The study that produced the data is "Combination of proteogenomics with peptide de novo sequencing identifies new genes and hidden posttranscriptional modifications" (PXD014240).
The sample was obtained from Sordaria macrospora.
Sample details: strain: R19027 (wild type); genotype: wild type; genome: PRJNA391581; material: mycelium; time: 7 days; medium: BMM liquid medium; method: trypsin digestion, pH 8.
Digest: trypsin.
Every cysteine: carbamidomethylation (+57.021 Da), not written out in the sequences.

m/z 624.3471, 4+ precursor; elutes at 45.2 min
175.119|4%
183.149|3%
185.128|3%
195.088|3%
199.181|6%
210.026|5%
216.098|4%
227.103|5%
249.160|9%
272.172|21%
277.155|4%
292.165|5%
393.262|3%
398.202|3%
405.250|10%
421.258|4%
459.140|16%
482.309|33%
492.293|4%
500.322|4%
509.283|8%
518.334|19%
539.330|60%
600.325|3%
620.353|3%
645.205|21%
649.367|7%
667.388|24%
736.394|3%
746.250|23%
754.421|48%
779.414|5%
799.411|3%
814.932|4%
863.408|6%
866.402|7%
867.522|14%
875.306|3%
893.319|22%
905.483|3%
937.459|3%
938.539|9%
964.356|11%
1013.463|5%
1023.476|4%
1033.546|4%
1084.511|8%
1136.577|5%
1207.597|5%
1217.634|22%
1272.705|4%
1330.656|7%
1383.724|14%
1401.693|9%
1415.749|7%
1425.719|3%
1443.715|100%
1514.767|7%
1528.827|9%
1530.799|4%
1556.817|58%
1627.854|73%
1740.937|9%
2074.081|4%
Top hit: LIGHAQAGREPSPELALSQGPIPR (confidence 0.99)
Elemental formula: C109H180N34O33; Error: +5.6 ppm; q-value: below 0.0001; Source protein: EDE1 protein (SMACR_08160, A0A8S8ZCT8); Taxon: Sordaria macrospora; Neutral mass: 2493.359 Da; Order not fixed by the main ion series: L1-H4, A7-E10, P11-S12, P13-L15, P21-I22
Matched peaks:
mz,ion
175.119,y1
185.128,int. LA
195.088,int. GH
199.181,a2
216.098,int. SQ
227.103,int. EP
272.172,y2
393.262,a4
421.258,b4
482.309,y4
492.293,b5
539.330,y5
620.353,b6
667.388,y6
754.421,y7
905.483,b18-H2O^2+
938.539,y9
1033.546,b10
1217.634,b12
1425.719,b14-H2O
1528.827,a15
1556.817,b15
1627.854,b16
1740.937,b17